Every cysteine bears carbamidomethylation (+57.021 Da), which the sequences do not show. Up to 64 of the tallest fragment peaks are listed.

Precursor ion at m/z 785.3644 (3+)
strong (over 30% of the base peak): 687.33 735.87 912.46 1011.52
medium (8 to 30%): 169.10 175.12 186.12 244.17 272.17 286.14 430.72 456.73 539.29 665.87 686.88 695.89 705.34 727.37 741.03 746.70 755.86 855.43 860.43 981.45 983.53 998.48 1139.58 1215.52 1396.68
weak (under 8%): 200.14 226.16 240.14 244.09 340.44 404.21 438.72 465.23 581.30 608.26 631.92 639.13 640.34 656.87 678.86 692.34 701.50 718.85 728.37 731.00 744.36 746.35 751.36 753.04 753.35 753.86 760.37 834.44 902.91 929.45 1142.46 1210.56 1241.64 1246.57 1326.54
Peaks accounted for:
m/z 404.21: y3 +QEK
m/z 692.34: y5 +CK
m/z 860.43: y7 +PA
m/z 430.72: y7^2+
m/z 1215.52: y10 +TSS(ph)
m/z 608.26: y10^2+
m/z 539.29: b5
m/z 640.34: b6 +T
m/z 727.37: b7 +S
m/z 855.43: b8 +Q
m/z 912.46: b9 +G
m/z 456.73: b9^2+
m/z 1011.52: b10 +V
m/z 1139.58: b11 +Q
m/z 746.35: y6-17
m/z 929.45: y8-98
m/z 465.23: y8-98^2+
m/z 1326.54: y11-17
m/z 1396.68: b14-98
m/z 983.53: a10
m/z 728.37: b7 isotope
Leading candidate: RGPEVTSQGVQTSS(ph)PACKQEK - highly likely, 95%
Formula: C92H157N30O38PS; Explained intensity: 33%; Bond coverage: 10 of 20; Observed mass: 2353.071 Da; Residues the ladder does not order: R1-V5, T12-S14, P15-A16, C17-K18, Q19-K21

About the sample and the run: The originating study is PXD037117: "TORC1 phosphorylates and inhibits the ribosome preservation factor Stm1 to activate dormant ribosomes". Organisms in this study: Saccharomyces cerevisiae and Homo sapiens. Cells lysed in guanidine HCl, reduced, alkylated with chloroacetamide, trypsin digested, C18 desalted, Fe(III)-IMAC phosphopeptide enrichment; EASY-nLC 1200 C18 nanoLC, Orbitrap Fusion Lumos DDA with HCD and Orbitrap MS2. Conditions of this sample: extract: phosphopeptides (Fe(III)-IMAC enrichment). Recorded on Orbitrap Fusion Lumos.